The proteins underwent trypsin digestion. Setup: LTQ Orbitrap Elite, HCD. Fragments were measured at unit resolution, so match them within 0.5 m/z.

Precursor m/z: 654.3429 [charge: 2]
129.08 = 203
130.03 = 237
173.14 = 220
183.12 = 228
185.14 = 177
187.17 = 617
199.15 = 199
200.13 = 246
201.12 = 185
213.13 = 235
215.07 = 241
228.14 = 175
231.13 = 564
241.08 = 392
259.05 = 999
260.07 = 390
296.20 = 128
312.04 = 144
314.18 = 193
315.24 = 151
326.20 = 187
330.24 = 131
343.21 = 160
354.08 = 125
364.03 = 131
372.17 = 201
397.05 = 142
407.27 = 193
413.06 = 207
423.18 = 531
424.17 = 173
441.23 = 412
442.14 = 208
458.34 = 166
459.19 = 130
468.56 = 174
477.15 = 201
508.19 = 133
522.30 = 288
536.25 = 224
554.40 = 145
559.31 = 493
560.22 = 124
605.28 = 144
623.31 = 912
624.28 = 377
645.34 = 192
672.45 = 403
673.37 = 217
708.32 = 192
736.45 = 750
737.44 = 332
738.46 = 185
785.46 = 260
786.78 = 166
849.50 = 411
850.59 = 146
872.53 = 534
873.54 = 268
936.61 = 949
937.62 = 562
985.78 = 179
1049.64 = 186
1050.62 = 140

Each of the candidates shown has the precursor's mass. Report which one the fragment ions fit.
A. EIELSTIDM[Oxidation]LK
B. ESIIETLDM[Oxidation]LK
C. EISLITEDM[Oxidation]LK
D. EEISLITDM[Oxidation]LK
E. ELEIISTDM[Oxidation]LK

D, peptide EEISLITDM[Oxidation]LK. Per candidate, the matched b and y ions number 9 for A, 7 for B, 6 for C, 14 for D and 9 for E.

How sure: 99%
Assignments: 129.08 (y1-H2O), 231.13 (a2), 241.08 (b2-H2O), 259.05 (b2), 372.17 (b3), 407.27 (y3), 441.23 (b4-H2O), 459.19 (b4), 522.30 (y4), 605.28 (y5-H2O), 623.31 (y5), 624.28 (y5 13C), 645.34 (p-H2O++), 736.45 (y6), 737.44 (y6 13C), 849.50 (y7), 850.59 (y7 13C), 936.61 (y8), 937.62 (y8 13C), 1049.64 (y9), 1050.62 (y9 13C)